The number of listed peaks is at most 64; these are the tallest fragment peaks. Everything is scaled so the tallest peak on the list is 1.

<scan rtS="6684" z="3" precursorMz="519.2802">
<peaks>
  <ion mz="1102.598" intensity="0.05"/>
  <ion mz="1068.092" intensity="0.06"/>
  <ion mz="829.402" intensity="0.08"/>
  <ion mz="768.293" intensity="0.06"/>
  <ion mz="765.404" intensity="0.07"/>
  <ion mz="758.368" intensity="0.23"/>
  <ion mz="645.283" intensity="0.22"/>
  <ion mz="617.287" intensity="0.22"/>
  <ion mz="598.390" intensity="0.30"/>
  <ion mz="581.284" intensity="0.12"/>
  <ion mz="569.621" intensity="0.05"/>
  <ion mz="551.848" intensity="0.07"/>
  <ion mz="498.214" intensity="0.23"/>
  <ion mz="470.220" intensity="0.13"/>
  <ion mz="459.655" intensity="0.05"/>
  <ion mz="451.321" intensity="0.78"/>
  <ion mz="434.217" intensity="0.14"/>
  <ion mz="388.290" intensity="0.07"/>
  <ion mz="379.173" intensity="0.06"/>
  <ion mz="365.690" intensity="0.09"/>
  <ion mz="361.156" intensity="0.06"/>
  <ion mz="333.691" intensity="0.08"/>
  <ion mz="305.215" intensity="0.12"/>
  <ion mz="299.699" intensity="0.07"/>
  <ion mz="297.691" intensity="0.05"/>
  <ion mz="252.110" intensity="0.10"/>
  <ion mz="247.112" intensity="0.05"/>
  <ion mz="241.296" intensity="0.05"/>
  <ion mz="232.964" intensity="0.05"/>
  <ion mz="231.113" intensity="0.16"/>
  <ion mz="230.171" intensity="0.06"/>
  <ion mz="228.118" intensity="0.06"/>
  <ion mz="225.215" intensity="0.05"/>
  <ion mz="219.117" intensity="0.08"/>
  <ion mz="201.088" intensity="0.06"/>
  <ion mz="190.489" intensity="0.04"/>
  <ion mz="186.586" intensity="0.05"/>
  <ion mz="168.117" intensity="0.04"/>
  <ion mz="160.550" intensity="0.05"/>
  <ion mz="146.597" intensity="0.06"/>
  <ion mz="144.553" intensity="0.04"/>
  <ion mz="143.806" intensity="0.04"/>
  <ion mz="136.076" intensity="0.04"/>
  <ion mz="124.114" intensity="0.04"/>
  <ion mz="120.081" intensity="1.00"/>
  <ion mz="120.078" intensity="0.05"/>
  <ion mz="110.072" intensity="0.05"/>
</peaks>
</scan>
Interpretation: M(ox)VNHFIAEFK(tmtpro), probability 0.99
PTMs: oxidation on M1 and a TMTpro tag on K10
Monoisotopic mass: 1554.8189 Da
Precursor error: -0.1 ppm
Share of listed intensity explained: 72%
Backbone bonds with an ion: 8 of 9
Protein match: Heat shock cognate 71 kDa protein (Hspa8, P63017)
Position in protein: 237-246
Species: Mus musculus
Precursor neutral mass: 1554.819 Da
Stretches of unproven order: M1-V2
Annotated peaks: {"y1": 451.321, "y2": 598.390, "y2++": 299.699, "b2": 247.112, "b3": 361.156, "b4": 498.214, "b5": 645.283, "b6": 758.368, "b7": 829.402, "b4-CH4SO": 434.217, "b5-CH4SO": 581.284, "b7-CH4SO": 765.404, "a2": 219.117, "a4": 470.220, "a5": 617.287, "int AE": 201.088, "int NH": 252.110, "immonium H": 110.072, "immonium F": 120.081, "intact tag": 305.215}

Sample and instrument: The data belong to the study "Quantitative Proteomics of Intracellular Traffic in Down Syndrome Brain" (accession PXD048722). Source organism: Mus musculus. Conditions of this sample: strain: Ts65Dn x B6C3F1 offspring; material: cerebral cortex synaptic fraction; extract: Triton-insoluble synaptic fraction. Enzyme: trypsin. The mass spectrometer used for acquisition was Orbitrap Fusion.